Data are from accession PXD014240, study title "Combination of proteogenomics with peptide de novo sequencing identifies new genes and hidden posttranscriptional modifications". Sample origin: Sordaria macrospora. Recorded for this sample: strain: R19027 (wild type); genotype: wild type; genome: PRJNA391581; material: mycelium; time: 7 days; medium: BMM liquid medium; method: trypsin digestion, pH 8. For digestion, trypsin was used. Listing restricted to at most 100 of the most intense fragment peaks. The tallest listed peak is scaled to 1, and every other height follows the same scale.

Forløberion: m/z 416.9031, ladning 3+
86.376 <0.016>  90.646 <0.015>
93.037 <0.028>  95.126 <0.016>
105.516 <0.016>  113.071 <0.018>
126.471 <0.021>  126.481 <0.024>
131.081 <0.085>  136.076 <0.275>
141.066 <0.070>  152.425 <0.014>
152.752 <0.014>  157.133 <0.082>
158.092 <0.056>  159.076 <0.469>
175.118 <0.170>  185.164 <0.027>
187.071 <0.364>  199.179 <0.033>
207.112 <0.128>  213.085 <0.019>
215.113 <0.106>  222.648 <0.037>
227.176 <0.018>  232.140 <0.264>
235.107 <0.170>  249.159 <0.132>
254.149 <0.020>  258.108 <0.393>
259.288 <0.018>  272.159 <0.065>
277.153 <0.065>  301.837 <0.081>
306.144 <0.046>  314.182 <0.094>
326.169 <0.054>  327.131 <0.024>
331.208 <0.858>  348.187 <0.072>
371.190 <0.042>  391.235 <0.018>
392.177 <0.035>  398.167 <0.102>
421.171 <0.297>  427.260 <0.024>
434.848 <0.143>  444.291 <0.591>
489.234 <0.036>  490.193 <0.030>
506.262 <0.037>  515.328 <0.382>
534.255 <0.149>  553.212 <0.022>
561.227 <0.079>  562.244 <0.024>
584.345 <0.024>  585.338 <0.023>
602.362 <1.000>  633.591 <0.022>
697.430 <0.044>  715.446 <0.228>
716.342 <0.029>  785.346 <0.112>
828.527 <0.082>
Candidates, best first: {"DAAYLLSAIVGR": "99%"}
Mods: none
Formula: C56H93N15O17
Intensity explained: 82%
Bond coverage: 10 of 11
Residues whose order the peaks leave open: D1-A2
Fragment ions:
m/z 175.118: y1
m/z 232.140: y2
m/z 331.208: y3
m/z 444.291: y4
m/z 222.648: y4++
m/z 515.328: y5
m/z 602.362: y6
m/z 715.446: y7
m/z 828.527: y8
m/z 187.071: b2
m/z 258.108: b3
m/z 421.171: b4
m/z 534.255: b5
m/z 158.092: y1-NH3
m/z 215.113: y2-NH3
m/z 314.182: y3-NH3
m/z 584.345: y6-H2O
m/z 585.338: y6-NH3
m/z 697.430: y7-H2O
m/z 159.076: a2
m/z 506.262: a5
m/z 199.179: LL-CO internal
m/z 207.112: AY-CO internal
m/z 227.176: LL internal
m/z 235.107: AY internal
m/z 249.159: YL-CO internal
m/z 254.149: LSA-H2O internal
m/z 272.159: LSA internal
m/z 277.153: YL internal
m/z 306.144: AAY internal
m/z 136.076: imm Y